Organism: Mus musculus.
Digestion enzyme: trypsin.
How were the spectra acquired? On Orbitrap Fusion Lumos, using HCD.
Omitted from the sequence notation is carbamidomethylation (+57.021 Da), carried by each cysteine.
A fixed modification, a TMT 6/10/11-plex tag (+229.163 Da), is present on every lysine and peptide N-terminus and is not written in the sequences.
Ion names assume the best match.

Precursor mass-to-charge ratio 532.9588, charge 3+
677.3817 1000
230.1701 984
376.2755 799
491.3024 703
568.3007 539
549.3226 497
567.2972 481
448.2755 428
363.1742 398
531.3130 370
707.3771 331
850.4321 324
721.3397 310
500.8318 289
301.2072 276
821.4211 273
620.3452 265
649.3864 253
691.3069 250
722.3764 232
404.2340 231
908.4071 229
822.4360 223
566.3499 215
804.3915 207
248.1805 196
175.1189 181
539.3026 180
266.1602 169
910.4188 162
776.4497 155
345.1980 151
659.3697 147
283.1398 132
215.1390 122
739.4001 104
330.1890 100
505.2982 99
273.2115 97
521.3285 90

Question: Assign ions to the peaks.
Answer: whole tag = 230.1701, a1 = 273.2115, b1 = 301.2072, y1 = 376.2755, b2 = 448.2755, y2 = 491.3024, a3 = 521.3285, b3-H2O = 531.3130, b3 = 549.3226, y3 = 620.3452, a4 = 649.3864, b4-H2O = 659.3697, b4 = 677.3817, y4 = 707.3771, b5 = 776.4497, y5-NH3 = 804.3915, y5 = 821.4211

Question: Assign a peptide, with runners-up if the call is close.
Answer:
  AFTQVNSEDK	0.99